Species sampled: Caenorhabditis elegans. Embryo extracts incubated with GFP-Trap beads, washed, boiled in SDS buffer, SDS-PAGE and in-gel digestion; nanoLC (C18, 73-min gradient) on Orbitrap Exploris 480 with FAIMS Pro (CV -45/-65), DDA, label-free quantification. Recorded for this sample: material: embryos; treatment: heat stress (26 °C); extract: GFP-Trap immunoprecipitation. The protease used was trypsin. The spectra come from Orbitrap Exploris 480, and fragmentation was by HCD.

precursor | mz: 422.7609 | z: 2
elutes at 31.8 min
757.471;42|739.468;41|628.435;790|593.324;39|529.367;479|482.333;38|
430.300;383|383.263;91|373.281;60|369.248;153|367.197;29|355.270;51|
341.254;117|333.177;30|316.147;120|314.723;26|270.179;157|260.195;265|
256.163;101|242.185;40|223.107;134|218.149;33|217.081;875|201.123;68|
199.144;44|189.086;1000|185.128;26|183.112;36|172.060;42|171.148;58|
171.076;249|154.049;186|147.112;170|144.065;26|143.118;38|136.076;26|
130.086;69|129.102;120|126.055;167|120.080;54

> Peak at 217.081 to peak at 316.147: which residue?
The residue mass of valine (V) is 99.068, which matches the gap of 99.066.

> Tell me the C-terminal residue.
Lysine (K)

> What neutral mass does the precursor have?
The m/z less the proton mass (1.00728), all multiplied by 2, is 843.507 Da.

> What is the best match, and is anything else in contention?
SEVVGLIK
Chance of being right: 99%
Next best: none

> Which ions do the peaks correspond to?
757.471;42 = y7|739.468;41 = y7-H2O|628.435;790 = y6|593.324;39 = ?|529.367;479 = y5|482.333;38 = ?|
430.300;383 = y4|383.263;91 = int VGLI|373.281;60 = y3|369.248;153 = int VVGL|367.197;29 = ?|355.270;51 = y3-H2O|
341.254;117 = ?|333.177;30 = ?|316.147;120 = b3|314.723;26 = y6²⁺|270.179;157 = int VGL|260.195;265 = y2|
256.163;101 = int VVG|242.185;40 = y2-H2O|223.107;134 = ?|218.149;33 = ?|217.081;875 = b2|201.123;68 = ?|
199.144;44 = int VV|189.086;1000 = a2|185.128;26 = ?|183.112;36 = ?|172.060;42 = ?|171.148;58 = int VV-CO|
171.076;249 = ?|154.049;186 = ?|147.112;170 = y1|144.065;26 = ?|143.118;38 = ?|136.076;26 = ?|
130.086;69 = y1-NH3|129.102;120 = y1-H2O|126.055;167 = ?|120.080;54 = ?

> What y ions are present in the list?
y1, y2, y3, y4, y5, y6 and y7.

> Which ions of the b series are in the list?
b2 and b3.

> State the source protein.
Centromere/kinetochore protein zw10 homolog (czw-1, Q19642), residues 755 to 762.